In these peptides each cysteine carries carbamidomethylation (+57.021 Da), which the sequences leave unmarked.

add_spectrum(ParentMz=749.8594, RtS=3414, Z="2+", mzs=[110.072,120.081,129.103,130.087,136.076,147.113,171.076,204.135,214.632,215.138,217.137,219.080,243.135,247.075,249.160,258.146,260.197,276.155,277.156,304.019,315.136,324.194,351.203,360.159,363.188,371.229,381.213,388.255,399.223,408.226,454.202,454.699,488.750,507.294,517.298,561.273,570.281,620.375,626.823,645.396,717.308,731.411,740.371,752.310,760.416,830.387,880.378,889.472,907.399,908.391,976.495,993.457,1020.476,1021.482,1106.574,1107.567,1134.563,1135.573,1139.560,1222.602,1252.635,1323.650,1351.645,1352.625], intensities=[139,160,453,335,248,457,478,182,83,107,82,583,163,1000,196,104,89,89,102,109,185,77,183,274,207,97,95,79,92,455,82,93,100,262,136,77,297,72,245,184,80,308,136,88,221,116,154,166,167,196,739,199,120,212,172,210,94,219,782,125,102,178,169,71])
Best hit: N[Deamidated]MIYSEDKEQIK
Assignment confidence: firm, 99%
Other contenders: none
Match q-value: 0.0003 | Neutral mass: 1497.704 Da | Residues the ladder does not order: N1-M2
Interpreted peaks: y1 at 147.113, y2 at 260.197, y3 at 388.255, y4 at 517.298, y5 at 645.396, y6 at 760.416, y7 at 889.472, y8 at 976.495, y8++ at 488.750, y9 at 1139.560, y9++ at 570.281, y10 at 1252.635, y10++ at 626.823, b2 at 247.075, b3 at 360.159, y1-H2O at 129.103, y1-NH3 at 130.087, y3-NH3 at 371.229, y9-H2O++ at 561.273, a2 at 219.080, IY-CO internal at 249.160, KE internal at 258.146, IY internal at 277.156, Imm-Y at 136.076

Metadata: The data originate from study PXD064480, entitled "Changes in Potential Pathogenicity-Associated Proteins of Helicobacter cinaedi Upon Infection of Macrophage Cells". Material from Helicobacter cinaedi CCUG 18818 = ATCC BAA-847 was analysed. Sample conditions: strain: ATCC BAA-847. Proteolysis was carried out with trypsin. The peptides were measured on Q Exactive HF.